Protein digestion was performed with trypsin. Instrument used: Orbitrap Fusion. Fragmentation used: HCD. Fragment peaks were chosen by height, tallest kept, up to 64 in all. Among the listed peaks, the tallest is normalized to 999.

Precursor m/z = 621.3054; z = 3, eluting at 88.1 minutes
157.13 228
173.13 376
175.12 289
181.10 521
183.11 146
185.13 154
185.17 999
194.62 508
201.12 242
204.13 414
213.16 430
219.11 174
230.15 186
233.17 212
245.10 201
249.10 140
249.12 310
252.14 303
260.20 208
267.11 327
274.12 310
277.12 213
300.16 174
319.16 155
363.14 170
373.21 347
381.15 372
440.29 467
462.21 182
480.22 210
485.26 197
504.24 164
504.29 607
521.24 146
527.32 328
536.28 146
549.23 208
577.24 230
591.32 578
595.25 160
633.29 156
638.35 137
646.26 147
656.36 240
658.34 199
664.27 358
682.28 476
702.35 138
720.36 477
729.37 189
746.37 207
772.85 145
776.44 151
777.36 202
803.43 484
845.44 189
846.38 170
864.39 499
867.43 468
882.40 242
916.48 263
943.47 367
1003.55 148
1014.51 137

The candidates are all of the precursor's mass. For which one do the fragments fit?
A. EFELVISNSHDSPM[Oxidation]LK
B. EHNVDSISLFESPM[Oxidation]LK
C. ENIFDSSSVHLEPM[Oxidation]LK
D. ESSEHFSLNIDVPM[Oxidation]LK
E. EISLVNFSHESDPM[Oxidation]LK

B
Count the b and y ions that match: 4 for A, 11 for B, 3 for C, 2 for D and 4 for E.

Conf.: almost certain
Fragment assignments: 249.10 = b2-H2O | 260.20 = y2 | 267.11 = b2 | 363.14 = b3-H2O | 381.15 = b3 | 440.29 = y4-CH4SO | 462.21 = b4-H2O | 480.22 = b4 | 504.29 = y4 | 527.32 = y5-CH4SO | 577.24 = b5-H2O | 591.32 = y5 | 595.25 = b5 | 656.36 = y6-CH4SO | 664.27 = b6-H2O | 682.28 = b6 | 702.35 = y6-H2O | 720.36 = y6 | 777.36 = b7-H2O | 803.43 = y7-CH4SO | 864.39 = b8-H2O | 867.43 = y7 | 882.40 = b8 | 1003.55 = y9-CH4SO